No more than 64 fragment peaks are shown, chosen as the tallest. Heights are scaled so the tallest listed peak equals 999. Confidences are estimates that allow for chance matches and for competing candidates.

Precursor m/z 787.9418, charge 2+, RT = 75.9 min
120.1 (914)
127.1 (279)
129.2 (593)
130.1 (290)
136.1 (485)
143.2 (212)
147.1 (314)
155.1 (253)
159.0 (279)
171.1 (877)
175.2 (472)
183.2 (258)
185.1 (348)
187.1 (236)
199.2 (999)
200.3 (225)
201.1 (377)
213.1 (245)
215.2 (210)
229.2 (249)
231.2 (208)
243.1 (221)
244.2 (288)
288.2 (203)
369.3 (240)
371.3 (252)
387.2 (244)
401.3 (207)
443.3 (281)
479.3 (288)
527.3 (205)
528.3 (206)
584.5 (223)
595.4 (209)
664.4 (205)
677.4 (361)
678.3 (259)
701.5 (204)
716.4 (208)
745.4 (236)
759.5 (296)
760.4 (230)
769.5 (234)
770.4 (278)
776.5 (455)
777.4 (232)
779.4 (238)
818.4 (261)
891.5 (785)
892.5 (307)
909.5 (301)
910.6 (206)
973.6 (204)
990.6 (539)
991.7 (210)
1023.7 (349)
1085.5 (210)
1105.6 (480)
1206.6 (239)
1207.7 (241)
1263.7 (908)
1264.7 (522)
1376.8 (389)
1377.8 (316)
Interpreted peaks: 175.2 -> y1, 288.2 -> y2, 401.3 -> y3, 677.4 -> y5, 776.5 -> y6, 891.5 -> y7, 990.6 -> y8, 1105.6 -> y9, 1206.6 -> y10, 1263.7 -> y11, 1376.8 -> y12, 199.2 -> b2, 369.3 -> b4, 759.5 -> y6-NH3, 973.6 -> y8-NH3, 171.1 -> a2, 120.1 -> F immonium, 777.4 -> y6 isotope, 892.5 -> y7 isotope, 991.7 -> y8 isotope, 1264.7 -> y11 isotope, 1377.8 -> y12 isotope
Putative IDs:
1. VVLGTDVDVFELLR, probability 0.99
Modifications: none; Formula: C72H119N17O22; Calculated mass: 1573.8716 Da; Precursor error: -1.6 ppm; Bond coverage: 11 of 13; Species: Exaiptasia diaphana; Stretches of unproven order: F10-E11

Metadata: The material is from Exaiptasia diaphana. Sample conditions: material: host tissue fraction (symbionts removed). Digestion was done with trypsin. Precursors were fragmented using HCD; instrument: Orbitrap Fusion Lumos. Fragment m/z values are accurate only to about 0.5.